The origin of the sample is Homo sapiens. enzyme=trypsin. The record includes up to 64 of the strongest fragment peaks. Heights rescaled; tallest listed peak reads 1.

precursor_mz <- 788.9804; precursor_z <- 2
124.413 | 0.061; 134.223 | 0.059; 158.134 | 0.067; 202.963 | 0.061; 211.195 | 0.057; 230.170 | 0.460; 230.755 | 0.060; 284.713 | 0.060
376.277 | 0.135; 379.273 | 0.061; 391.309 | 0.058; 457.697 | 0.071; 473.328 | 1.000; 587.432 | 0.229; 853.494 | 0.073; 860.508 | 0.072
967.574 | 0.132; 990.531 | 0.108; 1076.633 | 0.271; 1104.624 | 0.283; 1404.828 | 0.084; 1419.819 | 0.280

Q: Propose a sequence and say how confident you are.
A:
1. [TMT6plex]-K[TMT6plex]HENHPK[TMT6plex], probability 95%

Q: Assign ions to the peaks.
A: y(1) (376.277); y(2) (473.328); y(6) (990.531); b(1) (587.432); b(4) (967.574); b(5) (1104.624); a(5) (1076.633); intact tag (230.170)

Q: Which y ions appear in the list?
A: y1, y2 and y6.